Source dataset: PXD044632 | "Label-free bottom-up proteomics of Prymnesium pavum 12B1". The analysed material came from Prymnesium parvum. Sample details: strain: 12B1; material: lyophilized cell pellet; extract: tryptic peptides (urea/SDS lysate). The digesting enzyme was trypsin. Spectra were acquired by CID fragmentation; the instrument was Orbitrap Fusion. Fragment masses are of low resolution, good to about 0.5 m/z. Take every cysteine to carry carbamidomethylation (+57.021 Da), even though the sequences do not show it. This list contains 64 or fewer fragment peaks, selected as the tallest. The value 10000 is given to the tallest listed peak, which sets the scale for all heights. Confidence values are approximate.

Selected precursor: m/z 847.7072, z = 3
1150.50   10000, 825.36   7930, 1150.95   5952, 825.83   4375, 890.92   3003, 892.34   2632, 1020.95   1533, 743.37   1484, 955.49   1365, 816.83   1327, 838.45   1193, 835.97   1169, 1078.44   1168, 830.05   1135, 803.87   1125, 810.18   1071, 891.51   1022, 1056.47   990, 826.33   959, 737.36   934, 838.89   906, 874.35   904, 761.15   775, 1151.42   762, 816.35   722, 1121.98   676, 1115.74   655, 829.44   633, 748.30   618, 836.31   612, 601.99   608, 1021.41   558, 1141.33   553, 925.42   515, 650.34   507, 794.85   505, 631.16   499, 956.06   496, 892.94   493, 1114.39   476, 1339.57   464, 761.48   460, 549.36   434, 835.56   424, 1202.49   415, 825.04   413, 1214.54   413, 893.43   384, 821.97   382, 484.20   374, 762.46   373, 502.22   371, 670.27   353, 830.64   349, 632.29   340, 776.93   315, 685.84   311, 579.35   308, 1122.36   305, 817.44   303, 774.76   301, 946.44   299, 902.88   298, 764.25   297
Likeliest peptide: IQGSDMEMPGRPADMSTSTATAMR (0.99)
Mods: none
Explained intensity: 56%
Protein's organism: Prymnesium parvum
Observed mass: 2540.100 Da
Stretches of unproven order: G10-R11, P12-A13, S18-T19, A20-R24
Peak identities: {"484.20": "b5-17", "549.36": "y5", "670.27": "y13^2", "685.84": "b13^2", "737.36": "y7", "743.37": "b14^2 or b7-18", "776.93": "y15^2", "810.18": "y23^3", "816.83": "y16-17^2 or y16-18^2", "825.36": "y16^2", "838.45": "y8", "874.35": "b8-18", "890.92": "y17^2", "892.34": "b8", "902.88": "b17^2", "925.42": "y9", "955.49": "y18^2", "1020.95": "y19^2", "1056.47": "y10", "1078.44": "y20^2", "1121.98": "y21^2", "1150.50": "y22^2", "1202.49": "b11", "1214.54": "y23^2", "1339.57": "y13"}